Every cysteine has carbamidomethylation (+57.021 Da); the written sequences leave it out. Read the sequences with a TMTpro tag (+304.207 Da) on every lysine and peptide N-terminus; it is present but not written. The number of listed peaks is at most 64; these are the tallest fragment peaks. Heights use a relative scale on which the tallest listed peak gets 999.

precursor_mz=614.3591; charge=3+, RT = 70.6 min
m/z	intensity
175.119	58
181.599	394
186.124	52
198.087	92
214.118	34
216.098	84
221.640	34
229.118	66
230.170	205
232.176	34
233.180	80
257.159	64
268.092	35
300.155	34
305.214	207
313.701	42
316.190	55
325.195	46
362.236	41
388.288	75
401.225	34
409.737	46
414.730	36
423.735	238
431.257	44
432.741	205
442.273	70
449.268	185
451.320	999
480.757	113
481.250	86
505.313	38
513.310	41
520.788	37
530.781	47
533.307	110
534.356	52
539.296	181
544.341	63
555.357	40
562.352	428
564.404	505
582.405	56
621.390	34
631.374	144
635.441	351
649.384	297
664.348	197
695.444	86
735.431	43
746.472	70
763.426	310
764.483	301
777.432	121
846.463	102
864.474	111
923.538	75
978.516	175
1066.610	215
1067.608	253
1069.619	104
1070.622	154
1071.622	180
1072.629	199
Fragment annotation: 186.124 (internal-NV-28), 198.087 (internal-NT-18), 214.118 (internal-NV), 216.098 (internal-NT), 229.118 (internal-VE), 300.155 (internal-VEA), 305.214 (whole tag), 362.236 (b1), 431.257 (b2-18), 449.268 (b2), 451.320 (y1), 534.356 (a3), 544.341 (b3-18), 562.352 (b3), 564.404 (y2), 621.390 (a4), 631.374 (b4-18), 635.441 (y3), 649.384 (b4), 735.431 (a5), 746.472 (y4-18), 763.426 (b5), 764.483 (y4), 846.463 (b6-18), 864.474 (b6), 978.516 (b7)
Best candidate: GSLSNTNVEALK, probability 0.99
Mods: only the fixed ones
Formula: C67[13C]14H139N17[15N]4O26
Calculated mass: 1840.0551 Da
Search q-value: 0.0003
Protein: Acetyl-coenzyme A thioesterase (Acot12, Q9DBK0)
Protein positions: 350-361
Protein's organism: Mus musculus
Residues the ladder does not order: none

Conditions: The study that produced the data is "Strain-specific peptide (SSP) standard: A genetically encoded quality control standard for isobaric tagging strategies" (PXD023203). The sample derives from Mus musculus. Digestion was done with trypsin. The instrument in this experiment was Orbitrap Eclipse; ions were fragmented by HCD.